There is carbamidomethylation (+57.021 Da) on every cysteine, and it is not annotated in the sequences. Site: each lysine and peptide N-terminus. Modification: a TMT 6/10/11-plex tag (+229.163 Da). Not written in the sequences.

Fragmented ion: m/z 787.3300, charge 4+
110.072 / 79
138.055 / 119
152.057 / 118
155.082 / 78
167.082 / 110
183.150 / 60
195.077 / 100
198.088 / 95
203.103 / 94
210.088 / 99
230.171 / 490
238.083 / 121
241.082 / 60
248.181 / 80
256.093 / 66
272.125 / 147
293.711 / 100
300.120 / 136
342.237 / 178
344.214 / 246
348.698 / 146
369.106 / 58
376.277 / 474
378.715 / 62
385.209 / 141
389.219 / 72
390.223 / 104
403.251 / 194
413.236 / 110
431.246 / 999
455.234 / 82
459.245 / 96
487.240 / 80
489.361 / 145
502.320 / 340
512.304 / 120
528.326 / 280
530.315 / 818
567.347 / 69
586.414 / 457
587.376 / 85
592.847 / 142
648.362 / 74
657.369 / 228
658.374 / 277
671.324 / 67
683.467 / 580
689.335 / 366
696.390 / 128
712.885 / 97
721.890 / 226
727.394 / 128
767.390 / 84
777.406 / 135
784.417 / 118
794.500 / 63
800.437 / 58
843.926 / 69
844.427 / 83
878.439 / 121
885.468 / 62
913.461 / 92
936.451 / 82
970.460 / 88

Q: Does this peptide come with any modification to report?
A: Yes. Mods: phosphorylation on S5, phosphorylation on S8 and phosphorylation on S10.

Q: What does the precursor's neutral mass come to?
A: 3145.291 Da, found by subtracting 1.00728 from the m/z and multiplying the difference by 4.

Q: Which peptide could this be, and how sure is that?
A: NSVQS(ph)GES(ph)DS(ph)DEEEESREPPIK, probability 0.95

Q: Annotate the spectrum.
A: b2 (431.246); b3 (530.315); y4 (683.467); intact tag (230.171); y1 (376.277); y3 (586.414); a3 (502.320); y7 2+ (528.326); b4 (658.374); b1 (344.214); y9 2+ (657.369); y10 2+ (721.890); a2 (403.251); y4 2+ (342.237); y2 (489.361); y8 2+ (592.847); y11-H2O 2+ (777.406); b5-H3PO4 (727.394); y13-H3PO4 2+ (878.439); b3-H2O (512.304); b6-H3PO4 (784.417); b2-H2O (413.236); y3 2+ (293.711); y10-H2O 2+ (712.885); b7-H3PO4 (913.461); y12 2+ isotope (844.427); y9-H2O 2+ (648.362); y12 2+ (843.926); y5-H2O (794.500)